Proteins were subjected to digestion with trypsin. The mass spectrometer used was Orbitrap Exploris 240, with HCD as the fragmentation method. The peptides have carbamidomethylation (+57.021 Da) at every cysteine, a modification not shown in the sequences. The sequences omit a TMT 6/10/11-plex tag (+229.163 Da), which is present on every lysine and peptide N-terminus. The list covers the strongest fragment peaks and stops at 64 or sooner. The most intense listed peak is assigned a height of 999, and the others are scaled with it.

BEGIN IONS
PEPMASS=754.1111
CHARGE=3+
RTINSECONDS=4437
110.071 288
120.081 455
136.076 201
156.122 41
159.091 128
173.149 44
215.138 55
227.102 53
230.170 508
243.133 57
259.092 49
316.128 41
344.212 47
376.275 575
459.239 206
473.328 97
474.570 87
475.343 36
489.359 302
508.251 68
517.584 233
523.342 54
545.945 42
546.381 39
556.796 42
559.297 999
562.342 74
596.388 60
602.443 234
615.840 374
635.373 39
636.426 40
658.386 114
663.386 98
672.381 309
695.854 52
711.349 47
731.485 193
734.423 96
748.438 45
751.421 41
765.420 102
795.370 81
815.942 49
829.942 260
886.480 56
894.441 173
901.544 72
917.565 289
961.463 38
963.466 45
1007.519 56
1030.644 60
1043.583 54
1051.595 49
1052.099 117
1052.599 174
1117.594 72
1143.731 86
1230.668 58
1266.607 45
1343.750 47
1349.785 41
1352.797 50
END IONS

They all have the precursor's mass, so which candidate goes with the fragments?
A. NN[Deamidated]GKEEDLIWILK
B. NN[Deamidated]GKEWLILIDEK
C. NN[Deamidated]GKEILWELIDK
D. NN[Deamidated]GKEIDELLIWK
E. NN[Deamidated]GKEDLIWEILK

The answer is NN[Deamidated]GKEDLIWEILK, option E. Count the b and y ions that match: 8 for A, 4 for B, 4 for C, 7 for D and 19 for E.

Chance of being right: 0.98
Peak identities:
159.09: immonium W
215.14: internal-EI-CO
230.17: cleaved tag
243.13: internal-EI
316.13: internal-WE
344.21: b1
376.28: y1
459.24: b2
489.36: y2
559.30: b6++
602.44: y3
615.84: b7++
672.38: b8++
731.49: y4
748.44: precursor-NH3+++
765.42: b9++
829.94: b10++
886.48: b11++
901.54: y11++
917.57: y5
1030.64: y6
1117.59: b6
1143.73: y7
1230.67: b7
1343.75: b8